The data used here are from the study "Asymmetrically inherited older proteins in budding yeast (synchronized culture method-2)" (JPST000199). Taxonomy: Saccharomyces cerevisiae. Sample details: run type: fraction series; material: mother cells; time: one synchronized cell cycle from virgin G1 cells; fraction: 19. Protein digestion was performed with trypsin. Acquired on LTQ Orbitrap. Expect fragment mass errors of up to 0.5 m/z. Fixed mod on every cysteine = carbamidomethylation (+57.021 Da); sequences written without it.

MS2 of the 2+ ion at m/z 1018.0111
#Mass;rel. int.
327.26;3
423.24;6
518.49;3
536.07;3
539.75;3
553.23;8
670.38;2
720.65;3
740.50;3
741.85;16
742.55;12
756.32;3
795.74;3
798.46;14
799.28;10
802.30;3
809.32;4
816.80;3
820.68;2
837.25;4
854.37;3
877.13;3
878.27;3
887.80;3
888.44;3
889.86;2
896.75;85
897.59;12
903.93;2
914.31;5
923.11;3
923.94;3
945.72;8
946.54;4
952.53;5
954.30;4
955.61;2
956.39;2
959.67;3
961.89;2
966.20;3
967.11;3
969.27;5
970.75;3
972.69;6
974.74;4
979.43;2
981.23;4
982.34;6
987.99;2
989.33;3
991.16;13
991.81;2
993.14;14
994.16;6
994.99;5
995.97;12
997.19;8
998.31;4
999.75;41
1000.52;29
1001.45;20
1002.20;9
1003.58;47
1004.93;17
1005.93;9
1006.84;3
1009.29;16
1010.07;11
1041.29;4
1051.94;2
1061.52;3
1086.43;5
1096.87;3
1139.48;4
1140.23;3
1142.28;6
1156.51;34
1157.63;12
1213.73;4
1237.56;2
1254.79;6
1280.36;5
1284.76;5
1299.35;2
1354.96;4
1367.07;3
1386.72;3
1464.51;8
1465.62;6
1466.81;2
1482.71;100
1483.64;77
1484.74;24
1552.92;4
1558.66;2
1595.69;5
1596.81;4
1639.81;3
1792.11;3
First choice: NEPVIPTKPSSSQWSYSK
ID confidence: very likely
Modifications: none
Precursor mass error: +0.9 ppm
Share of listed intensity explained: 42%
Bonds covered: 7 of 17
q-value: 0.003
Taxon: Saccharomyces cerevisiae
Precursor neutral mass: 2034.008 Da
Peak assignments: y5 670.38; y6 798.46; y10 1156.51; y11 1284.76; y13 1482.71; y13++ 741.85; y14 1595.69; y16++ 896.75; b5 553.23; b12 1237.56; y10-NH3 1139.48; b4-NH3 423.24; p-H2O++ 1009.29; y10 isotope 1157.63; y13 isotope 1483.64; y14 isotope 1596.81